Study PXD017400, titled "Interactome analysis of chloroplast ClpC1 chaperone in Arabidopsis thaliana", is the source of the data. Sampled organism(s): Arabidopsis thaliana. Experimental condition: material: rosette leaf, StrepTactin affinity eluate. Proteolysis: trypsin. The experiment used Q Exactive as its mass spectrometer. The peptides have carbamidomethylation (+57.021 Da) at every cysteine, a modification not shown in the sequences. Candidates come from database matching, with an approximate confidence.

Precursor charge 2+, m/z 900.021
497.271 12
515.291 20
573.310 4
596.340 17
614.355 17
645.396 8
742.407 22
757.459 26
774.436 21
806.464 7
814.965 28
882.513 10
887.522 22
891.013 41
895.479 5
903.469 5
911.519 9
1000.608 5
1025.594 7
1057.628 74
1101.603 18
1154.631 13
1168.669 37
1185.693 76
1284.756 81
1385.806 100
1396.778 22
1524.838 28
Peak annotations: y5 645.396, y6 774.436, y7 887.522, y8 1000.608, y9 1057.628, y10 1185.693, y11 1284.756, y12 1385.806, y13++ 757.459, y14++ 814.965, b5 515.291, b6 614.355, b7 742.407, b10 1025.594, b11 1154.631, b13 1396.778, b14 1524.838, y10-NH3 1168.669, y14-NH3++ 806.464, b5-H2O 497.271, b6-H2O 596.340, b9-NH3 895.479, precursor-H2O++ 891.013
First choice: GIDKTVQGLIEELQKK
Conf.: almost certain
Chemical formula: C79H139N21O26 | Bond coverage: 12 of 15 | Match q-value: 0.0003 | Measured neutral mass: 1798.027 Da | Stretches of unproven order: G1-I2, E12-L13